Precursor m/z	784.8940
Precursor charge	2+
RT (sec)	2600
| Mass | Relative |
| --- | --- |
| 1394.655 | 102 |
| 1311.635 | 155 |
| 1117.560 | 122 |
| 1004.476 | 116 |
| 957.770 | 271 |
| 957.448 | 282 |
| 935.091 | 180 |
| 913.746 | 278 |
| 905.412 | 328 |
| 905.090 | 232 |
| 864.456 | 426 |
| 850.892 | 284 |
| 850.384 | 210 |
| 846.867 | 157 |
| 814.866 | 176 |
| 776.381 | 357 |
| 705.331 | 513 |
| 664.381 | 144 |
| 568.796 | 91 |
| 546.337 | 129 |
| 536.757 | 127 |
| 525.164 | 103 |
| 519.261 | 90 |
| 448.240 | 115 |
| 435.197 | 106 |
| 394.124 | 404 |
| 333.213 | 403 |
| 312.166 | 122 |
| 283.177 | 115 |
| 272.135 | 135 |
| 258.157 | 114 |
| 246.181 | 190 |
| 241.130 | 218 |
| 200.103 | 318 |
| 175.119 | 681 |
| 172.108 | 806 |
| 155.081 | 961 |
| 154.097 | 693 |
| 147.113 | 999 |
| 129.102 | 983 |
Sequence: TRAFNDAEVLYNR
Match confidence: 99%
Other possibilities: nothing close
PTMs: none
Monoisotopic mass: 1567.7743 Da
Precursor error: -0.5 ppm
Matched intensity: 27%
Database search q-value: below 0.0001
Protein: Structural maintenance of chromosomes protein 6 (Smc6, Q924W5)
Location: 363-375
Taxon: Mus musculus
Measured neutral mass: 1567.773 Da
Order not fixed by the main ion series: T1-R2, A3-D6, A7-E8, Y11-N12
Fragment assignments:
| m/z | ion |
|---|---|
| 175.119 | y1 |
| 705.331 | b6 |
| 864.456 | y7 |
| 905.412 | b8 |
| 241.130 | b2-NH3 |
| 1311.635 | y11 |
| 664.381 | y5 |
| 272.135 | y2-NH3 |
| 312.166 | b3-NH3 |
| 1117.560 | b10 |
| 1004.476 | b9 |
| 258.157 | b2 |
| 435.197 | y3-NH3 |
| 1394.655 | b12 |

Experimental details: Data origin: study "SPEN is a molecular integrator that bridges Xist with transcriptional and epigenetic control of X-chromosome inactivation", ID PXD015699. Origin (species): Mus musculus. Sample conditions: material: nuclear extract; extract: GFP-trap immunoprecipitate. The peptides come from proteins digested with trypsin. Which instrument and fragmentation? Q Exactive HF-X and HCD.